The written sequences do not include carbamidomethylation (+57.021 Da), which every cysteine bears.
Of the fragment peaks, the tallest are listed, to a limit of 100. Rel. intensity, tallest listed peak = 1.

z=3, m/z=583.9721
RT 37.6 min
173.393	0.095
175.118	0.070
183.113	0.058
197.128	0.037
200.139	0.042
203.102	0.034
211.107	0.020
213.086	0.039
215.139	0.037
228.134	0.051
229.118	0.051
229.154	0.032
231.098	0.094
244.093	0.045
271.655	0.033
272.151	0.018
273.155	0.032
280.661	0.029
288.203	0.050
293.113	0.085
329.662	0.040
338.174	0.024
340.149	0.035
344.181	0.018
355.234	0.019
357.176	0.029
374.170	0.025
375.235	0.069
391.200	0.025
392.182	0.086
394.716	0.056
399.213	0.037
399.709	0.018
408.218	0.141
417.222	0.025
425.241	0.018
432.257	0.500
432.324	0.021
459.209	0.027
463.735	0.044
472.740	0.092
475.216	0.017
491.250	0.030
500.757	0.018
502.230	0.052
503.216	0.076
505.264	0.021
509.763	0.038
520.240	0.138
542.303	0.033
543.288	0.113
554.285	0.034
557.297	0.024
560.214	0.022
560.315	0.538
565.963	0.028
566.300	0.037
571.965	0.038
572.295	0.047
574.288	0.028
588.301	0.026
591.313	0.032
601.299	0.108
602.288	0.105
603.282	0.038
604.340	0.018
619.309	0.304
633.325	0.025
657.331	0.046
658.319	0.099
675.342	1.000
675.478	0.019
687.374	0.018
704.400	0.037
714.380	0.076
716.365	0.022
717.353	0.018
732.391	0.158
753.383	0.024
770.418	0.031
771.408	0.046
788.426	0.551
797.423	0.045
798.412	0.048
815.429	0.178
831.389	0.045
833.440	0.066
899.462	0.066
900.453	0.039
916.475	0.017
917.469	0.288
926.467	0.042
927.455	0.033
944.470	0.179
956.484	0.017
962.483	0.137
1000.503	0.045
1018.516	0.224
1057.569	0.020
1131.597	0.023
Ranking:
* QVYEVLTELDQGSLR	0.99
Monoisotopic mass: 1748.8945 Da; Precursor mass error: -0.0 ppm; Share of listed intensity explained: 82%; Backbone bonds with an ion: 13 of 14; Taxon: Ferrimicrobium acidiphilum; Neutral mass: 1748.894 Da
Fragment assignments:
175.118: y1
197.128: LT-H2O internal
200.139: a2
203.102: TE-CO internal
211.107: b2-NH3
213.086: TE-H2O internal
215.139: LT internal
228.134: b2
229.118: EV internal
231.098: TE internal
244.093: DQ internal
271.655: y5-H2O^2
272.151: y5-NH3^2
280.661: y5^2
288.203: y2
293.113: YE internal
329.662: y6-NH3^2
338.174: y6^2
344.181: LTE internal
357.176: LDQ internal
374.170: b3-NH3
375.235: y3
391.200: b3
392.182: VYE internal
394.716: y7^2
432.257: y4
459.209: TELD internal
491.250: VYEV internal
500.757: y9-H2O^2
502.230: b4-H2O
503.216: b4-NH3
505.264: YEVL internal
509.763: y9^2
520.240: b4
542.303: y5-H2O
543.288: y5-NH3
557.297: y10-H2O^2
560.315: y5
566.300: y10^2
591.313: a5
601.299: b5-H2O
602.288: b5-NH3
619.309: b5
657.331: y6-H2O
658.319: y6-NH3
675.342: y6
704.400: a6
714.380: b6-H2O
732.391: b6
753.383: y13-NH3^2
770.418: y7-H2O
788.426: y7
815.429: b7-H2O
833.440: b7
899.462: y8-H2O
917.469: y8
944.470: b8-H2O
962.483: b8
1000.503: y9-H2O
1018.516: y9
1131.597: y10

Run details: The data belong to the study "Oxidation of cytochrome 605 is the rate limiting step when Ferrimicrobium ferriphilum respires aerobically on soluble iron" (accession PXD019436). Species: Ferrimicrobium acidiphilum DSM 19497. The study asks which respiratory proteins let the acidophilic actinobacterium Ferrimicrobium acidiphilum oxidise extracellular ferrous iron, combining in situ absorbance kinetics on intact cells with genomic and proteomic analysis. For the proteome, a single cell pellet was digested and fractionated offline into 12 fractions, each analysed by LC-MS/MS. Cleaved with trypsin. These are HCD spectra acquired on Orbitrap Fusion.